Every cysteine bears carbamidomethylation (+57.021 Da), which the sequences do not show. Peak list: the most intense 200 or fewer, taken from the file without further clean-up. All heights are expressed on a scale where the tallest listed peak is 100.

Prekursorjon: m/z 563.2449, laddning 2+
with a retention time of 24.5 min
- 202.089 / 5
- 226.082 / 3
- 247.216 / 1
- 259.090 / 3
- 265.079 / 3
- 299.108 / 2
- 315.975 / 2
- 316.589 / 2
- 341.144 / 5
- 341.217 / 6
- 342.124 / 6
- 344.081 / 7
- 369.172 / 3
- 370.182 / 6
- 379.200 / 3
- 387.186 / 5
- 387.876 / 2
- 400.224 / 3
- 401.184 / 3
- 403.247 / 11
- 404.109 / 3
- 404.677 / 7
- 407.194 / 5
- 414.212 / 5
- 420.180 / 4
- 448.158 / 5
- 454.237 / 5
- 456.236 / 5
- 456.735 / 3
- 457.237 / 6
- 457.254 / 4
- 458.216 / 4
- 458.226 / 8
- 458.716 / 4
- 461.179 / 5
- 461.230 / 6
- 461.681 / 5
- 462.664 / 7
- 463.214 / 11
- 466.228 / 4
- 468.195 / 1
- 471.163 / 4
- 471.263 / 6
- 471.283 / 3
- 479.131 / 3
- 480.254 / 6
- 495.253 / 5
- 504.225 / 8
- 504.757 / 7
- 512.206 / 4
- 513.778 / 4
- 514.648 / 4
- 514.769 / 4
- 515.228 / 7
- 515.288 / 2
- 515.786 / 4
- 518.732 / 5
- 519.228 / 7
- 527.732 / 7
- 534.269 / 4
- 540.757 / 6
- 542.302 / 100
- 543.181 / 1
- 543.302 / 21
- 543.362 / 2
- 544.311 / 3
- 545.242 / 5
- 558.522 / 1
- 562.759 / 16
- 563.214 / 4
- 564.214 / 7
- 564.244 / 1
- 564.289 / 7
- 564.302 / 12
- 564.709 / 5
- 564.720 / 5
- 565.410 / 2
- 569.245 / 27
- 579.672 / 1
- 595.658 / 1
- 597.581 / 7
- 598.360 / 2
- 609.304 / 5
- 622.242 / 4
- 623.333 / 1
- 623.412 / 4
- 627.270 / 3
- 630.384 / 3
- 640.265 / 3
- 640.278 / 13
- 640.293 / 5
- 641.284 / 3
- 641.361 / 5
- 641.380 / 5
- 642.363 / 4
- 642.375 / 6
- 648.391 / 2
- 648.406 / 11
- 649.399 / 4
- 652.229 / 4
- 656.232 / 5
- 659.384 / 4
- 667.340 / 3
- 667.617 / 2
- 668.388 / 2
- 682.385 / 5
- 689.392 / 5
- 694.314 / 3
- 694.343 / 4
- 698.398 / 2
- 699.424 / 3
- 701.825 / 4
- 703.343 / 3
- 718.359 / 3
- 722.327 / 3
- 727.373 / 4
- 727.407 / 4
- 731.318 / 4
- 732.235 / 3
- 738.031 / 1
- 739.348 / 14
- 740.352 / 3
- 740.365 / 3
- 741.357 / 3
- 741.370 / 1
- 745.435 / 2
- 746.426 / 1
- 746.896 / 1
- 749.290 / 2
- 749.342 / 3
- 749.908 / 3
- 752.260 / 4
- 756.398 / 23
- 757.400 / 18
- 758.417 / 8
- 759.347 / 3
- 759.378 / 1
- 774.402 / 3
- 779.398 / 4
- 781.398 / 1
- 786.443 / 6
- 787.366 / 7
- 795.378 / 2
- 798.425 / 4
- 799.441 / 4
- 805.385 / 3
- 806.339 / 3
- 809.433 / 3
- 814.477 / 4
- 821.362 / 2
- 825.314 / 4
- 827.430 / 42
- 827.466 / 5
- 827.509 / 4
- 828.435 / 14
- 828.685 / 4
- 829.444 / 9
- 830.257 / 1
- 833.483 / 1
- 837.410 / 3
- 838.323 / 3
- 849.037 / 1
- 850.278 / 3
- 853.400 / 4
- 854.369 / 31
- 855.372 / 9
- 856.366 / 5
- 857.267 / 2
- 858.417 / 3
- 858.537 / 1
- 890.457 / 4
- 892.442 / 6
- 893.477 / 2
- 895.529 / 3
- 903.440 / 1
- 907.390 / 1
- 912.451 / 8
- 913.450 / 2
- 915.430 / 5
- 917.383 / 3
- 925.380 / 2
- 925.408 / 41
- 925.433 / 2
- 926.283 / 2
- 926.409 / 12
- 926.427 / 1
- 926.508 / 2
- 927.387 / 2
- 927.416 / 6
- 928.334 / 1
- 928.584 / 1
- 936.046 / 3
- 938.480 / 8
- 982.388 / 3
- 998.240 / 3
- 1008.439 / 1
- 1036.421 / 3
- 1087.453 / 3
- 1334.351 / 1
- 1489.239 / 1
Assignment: AEADVAS(ph)LNR, probability 0.99
Calculated mass: 1124.4863 Da; Mass error: -9.8 ppm; Explained intensity: 40%; Measured neutral mass: 1124.475 Da
Peaks accounted for:
mz,ion
370.182,y6++
463.214,y8++
471.263,y4-H3PO4
518.732,y9-H2O++
519.228,y9-NH3++
527.732,y9++
542.302,y5-H3PO4
543.302,y5-H3PO4 isotope
569.245,y4
640.278,y5
641.284,y5 isotope
641.380,y6-H3PO4
722.327,y6-NH3
739.348,y6
740.352,y6 isotope
756.398,y7-H3PO4
757.400,y7-H3PO4 isotope
827.430,y8-H3PO4
828.435,y8-H3PO4 isotope
829.444,y8-H3PO4 2nd isotope
853.400,b9-H3PO4
854.369,y7
855.372,y7 isotope
907.390,y8-H2O
925.408,y8
926.409,y8 isotope

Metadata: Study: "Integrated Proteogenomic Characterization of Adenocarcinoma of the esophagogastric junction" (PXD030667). In terms of species, the sample is from Homo sapiens. Proteogenomic study of adenocarcinoma of the esophagogastric junction (AEG), profiling the proteome and phosphoproteome of tumor tissues and paired normal adjacent tissues from 103 untreated patients. Tumor versus normal differences and proteomic subtypes of tumors were examined. The digestion used trypsin. The peptides were measured on autoflex.